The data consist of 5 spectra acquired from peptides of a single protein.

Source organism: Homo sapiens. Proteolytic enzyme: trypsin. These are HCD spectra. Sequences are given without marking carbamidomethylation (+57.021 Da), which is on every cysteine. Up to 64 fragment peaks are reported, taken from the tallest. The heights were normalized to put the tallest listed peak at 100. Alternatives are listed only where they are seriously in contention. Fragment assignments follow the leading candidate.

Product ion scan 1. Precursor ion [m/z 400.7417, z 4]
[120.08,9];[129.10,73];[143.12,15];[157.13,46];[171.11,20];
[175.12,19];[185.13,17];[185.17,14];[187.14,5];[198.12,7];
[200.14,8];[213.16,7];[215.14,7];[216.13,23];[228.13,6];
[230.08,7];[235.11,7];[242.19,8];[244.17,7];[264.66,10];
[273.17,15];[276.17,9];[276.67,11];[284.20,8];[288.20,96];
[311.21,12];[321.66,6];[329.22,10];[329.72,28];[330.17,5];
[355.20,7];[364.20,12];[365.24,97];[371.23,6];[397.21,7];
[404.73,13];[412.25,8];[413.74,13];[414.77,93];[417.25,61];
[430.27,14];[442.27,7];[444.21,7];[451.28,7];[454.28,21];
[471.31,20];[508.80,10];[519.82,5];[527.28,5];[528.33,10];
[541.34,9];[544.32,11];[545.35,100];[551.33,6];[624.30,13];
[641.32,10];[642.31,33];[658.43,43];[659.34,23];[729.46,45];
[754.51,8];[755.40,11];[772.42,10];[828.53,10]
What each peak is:
175.12 y_1+ +R
288.20 y_2+ +I
417.25 y_3+ +E
545.35 y_4+ +K
273.17 y_4++
658.43 y_5+ +L
329.72 y_5++
729.46 y_6+ +A
365.24 y_6++
828.53 y_7+ +V
414.77 y_7++
471.31 y_8++ +L
528.33 y_9++ +N
216.13 b_2+ +SK
329.22 b_3+ +L
430.27 b_4+ +T
659.34 b_6+ +DN
330.17 b_6++
772.42 b_7+ +L
264.66 y_4-NH3++
519.82 y_9-NH3++
198.12 b_2-H2O+
311.21 b_3-H2O+
412.25 b_4-H2O+
527.28 b_5-H2O+
642.31 b_6-NH3+
321.66 b_6-NH3++
755.40 b_7-NH3+
143.12 internal VA-CO
157.13 internal AL-CO
171.11 internal VA
185.13 internal AL
185.17 internal LV-CO
187.14 internal LT-CO
200.14 internal NL-CO
213.16 internal LV
215.14 internal LT
228.13 internal NL
230.08 internal DN
242.19 internal KL
284.20 internal LVA
371.23 internal LKE
442.27 internal ALKE
444.21 internal LTDN
Sequence: SKLTDNLVALKEIR [confident]

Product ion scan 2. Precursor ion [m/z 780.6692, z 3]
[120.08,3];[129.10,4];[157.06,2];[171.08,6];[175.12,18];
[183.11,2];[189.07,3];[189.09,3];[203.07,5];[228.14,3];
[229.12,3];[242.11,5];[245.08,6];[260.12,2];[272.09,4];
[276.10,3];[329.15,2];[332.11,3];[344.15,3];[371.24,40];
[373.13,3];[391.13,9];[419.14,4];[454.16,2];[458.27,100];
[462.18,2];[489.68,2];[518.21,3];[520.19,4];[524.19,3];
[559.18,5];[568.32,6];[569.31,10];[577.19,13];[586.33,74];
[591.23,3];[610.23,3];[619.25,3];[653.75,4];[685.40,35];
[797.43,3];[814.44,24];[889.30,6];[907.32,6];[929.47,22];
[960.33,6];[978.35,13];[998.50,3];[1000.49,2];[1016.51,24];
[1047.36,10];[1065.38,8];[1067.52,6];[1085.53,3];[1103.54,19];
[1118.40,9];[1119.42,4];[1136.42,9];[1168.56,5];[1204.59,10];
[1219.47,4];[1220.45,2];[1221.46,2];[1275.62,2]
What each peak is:
175.12 y_1+ +R
371.24 y_3+ +PV
458.27 y_4+ +S
586.33 y_5+ +Q
685.40 y_6+ +V
814.44 y_7+ +E
929.47 y_8+ +D
1016.51 y_9+ +S
1103.54 y_10+ +S
1204.59 y_11+ +T
1275.62 y_12+ +A
189.07 b_2+ +MG
276.10 b_3+ +S
391.13 b_4+ +D
577.19 b_6+ +GE
907.32 b_9+ +SDQ
978.35 b_10+ +A
1065.38 b_11+ +S
1136.42 b_12+ +A
568.32 y_5-H2O+
569.31 y_5-NH3+
998.50 y_9-H2O+
1085.53 y_10-H2O+
559.18 b_6-H2O+
889.30 b_9-H2O+
960.33 b_10-H2O+
1047.36 b_11-H2O+
1118.40 b_12-H2O+
1219.47 b_13-H2O+
171.08 internal TS-H2O
189.09 internal TS
203.07 internal SD
228.14 internal VQ
229.12 internal EV
242.11 internal SAT-H2O
245.08 internal DE
260.12 internal SAT
332.11 internal ESD
344.15 internal DEV
419.14 internal SSDE
Sequence: MGSDGESDQASATSSDEVQSPVR [confident]

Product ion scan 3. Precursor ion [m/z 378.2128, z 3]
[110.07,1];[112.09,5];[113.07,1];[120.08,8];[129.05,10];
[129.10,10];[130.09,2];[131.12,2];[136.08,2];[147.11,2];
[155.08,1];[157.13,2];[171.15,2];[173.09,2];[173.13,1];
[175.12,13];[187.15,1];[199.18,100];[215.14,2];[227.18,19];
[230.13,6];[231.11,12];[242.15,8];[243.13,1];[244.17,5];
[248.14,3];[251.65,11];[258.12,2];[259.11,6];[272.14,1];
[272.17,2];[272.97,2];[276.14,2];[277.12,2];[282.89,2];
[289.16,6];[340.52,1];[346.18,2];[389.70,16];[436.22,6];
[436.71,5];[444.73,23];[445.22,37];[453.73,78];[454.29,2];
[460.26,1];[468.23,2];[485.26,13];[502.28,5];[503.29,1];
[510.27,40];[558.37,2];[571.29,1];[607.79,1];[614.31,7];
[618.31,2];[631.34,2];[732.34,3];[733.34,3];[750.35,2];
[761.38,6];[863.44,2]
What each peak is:
175.12 y_1+ +R
289.16 y_2+ +N
502.28 y_4+ +GR
251.65 y_4++
389.70 y_6++ +FE
453.73 y_7++ +Q
510.27 y_8++ +L
340.52 y_8+++
227.18 b_2+ +LL
272.14 y_2-NH3+
485.26 y_4-NH3+
243.13 y_4-NH3++
614.31 y_5-NH3+
444.73 y_7-H2O++
445.22 y_7-NH3++
199.18 a_2+
242.15 internal LQ
248.14 internal QF-CO
259.11 internal FE-H2O
276.14 internal QF
277.12 internal FE
112.09 R-NH3 immonium
120.08 F immonium
Sequence: LLQFEGRNR [confident]

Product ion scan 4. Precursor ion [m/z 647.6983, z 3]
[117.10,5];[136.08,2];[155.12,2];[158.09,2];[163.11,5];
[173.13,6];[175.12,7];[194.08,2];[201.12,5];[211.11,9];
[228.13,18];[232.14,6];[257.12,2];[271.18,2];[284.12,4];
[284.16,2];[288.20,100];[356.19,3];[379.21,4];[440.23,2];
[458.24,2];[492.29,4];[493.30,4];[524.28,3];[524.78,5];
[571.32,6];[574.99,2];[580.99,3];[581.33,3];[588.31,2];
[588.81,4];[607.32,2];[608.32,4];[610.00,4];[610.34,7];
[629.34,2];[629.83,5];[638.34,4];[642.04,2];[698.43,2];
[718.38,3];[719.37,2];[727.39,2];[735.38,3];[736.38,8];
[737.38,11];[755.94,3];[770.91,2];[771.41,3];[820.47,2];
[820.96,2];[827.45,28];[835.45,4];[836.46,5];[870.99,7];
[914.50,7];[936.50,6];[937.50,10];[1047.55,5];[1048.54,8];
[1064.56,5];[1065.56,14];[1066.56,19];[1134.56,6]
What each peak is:
175.12 y_1+ +R
288.20 y_2+ +I
571.32 y_5+ +PAD
698.43 y_12++
755.94 y_13++ +D
820.47 y_14++ +E
870.99 y_15++ +T
580.99 y_15+++
914.50 y_16++ +S
610.00 y_16+++
201.12 b_2+ +IS
629.34 b_11++
827.45 b_15++
158.09 y_1-NH3+
271.18 y_2-NH3+
284.16 b_3-H2O+
173.13 a_2+
228.13 internal IN
284.12 internal PAD
581.33 y_15+++ isotope
610.34 y_16+++ isotope
Sequence: ISTEDINKRLSLPADIR [confident]

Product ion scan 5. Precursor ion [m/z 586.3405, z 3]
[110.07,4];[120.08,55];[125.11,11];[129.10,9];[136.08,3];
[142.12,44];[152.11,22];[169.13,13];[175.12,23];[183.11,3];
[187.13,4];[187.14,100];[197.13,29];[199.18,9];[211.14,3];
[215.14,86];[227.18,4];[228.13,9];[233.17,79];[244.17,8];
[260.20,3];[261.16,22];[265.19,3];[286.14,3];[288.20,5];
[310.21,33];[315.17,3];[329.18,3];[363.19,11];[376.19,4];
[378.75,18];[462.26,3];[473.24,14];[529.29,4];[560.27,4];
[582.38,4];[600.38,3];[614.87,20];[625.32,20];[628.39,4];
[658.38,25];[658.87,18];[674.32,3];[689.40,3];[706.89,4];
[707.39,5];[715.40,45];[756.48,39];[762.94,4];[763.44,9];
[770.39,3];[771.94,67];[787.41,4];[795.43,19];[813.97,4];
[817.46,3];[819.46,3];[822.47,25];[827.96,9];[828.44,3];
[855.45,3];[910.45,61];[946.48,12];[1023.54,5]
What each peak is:
175.12 y_1+ +R
628.39 y_5+
756.48 y_6+ +K
378.75 y_6++
614.87 y_10++
658.38 y_11++ +S
715.40 y_12++ +N
771.94 y_13++ +L
822.47 y_14++ +T
215.14 b_2+ +LT
706.89 y_12-NH3++
762.94 y_13-H2O++
763.44 y_13-NH3++
197.13 b_2-H2O+
310.21 b_3-H2O+
187.14 a_2+
211.14 internal PI
228.13 internal LN
233.17 internal IF-CO
261.16 internal IF
315.17 internal LNS
329.18 internal TLN
376.19 internal IFD
473.24 internal PIFD
120.08 F immonium
707.39 y_12-NH3++ isotope
Sequence: LTLNSPIFDKPLSRR [confident]

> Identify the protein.
Cyclin-dependent kinase 16 (CDK16, Q00536).

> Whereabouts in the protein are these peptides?
MGSDGESDQASATSSDEVQSPVR (76-98), ISTEDINKRLSLPADIR (109-125), LTLNSPIFDKPLSRR (134-148), SKLTDNLVALKEIR (184-197), LLQFEGRNR (426-434).

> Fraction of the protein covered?
A total of 78 of 496 residues (16%).